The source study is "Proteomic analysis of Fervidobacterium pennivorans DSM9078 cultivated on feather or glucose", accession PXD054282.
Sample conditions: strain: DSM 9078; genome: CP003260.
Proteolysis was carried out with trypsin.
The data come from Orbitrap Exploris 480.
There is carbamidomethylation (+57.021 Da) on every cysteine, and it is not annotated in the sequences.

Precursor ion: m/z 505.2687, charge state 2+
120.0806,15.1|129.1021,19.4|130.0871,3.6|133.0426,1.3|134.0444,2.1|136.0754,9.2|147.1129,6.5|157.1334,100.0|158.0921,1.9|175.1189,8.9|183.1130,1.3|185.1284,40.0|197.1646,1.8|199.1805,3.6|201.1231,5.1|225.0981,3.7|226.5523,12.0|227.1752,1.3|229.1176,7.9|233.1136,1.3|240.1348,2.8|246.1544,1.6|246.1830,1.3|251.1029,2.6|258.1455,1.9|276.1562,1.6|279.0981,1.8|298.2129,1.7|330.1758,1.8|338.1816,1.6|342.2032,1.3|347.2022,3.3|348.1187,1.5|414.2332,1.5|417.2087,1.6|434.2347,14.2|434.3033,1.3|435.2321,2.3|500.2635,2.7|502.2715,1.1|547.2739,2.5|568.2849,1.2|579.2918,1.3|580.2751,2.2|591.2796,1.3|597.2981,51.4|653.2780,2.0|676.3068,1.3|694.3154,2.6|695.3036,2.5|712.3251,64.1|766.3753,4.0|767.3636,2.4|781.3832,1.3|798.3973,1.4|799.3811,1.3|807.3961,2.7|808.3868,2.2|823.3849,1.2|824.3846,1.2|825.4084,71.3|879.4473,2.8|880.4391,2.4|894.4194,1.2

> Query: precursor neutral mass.
In daltons, 1008.523, from (m/z − 1.00728) × 2.

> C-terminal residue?
Arginine [R].

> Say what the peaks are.
157.1334 [a2], 825.4084 [y7], 712.3251 [y6], 597.2981 [y5], 185.1284 [b2], 434.2347 [y4], 136.0754 [immonium Y], 175.1189 [y1], 229.1176 [int ID], 201.1231 [int ID-CO], 199.1805 [int II-CO], 347.2022 [y3], 807.3961 [y7-H2O], 251.1029 [int YS], 694.3154 [y6-H2O], 695.3036 [y6-NH3], 808.3868 [y7-NH3], 580.2751 [y5-NH3], 158.0921 [y1-NH3], 279.0981 [int DY], 330.1758 [y3-NH3], 298.2129 [b3], 417.2087 [y4-NH3], 246.1544 [y2], 579.2918 [y5-H2O], 227.1752 [int II], 342.2032 [int IID]

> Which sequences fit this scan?
AIIDYSTAR [99%]

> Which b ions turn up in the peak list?
b2 and b3.

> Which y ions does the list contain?
y1, y2, y3, y4, y5, y6 and y7.

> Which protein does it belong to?
Small ribosomal subunit protein uS3 (rpsC, H9UD91), residues 180 to 188.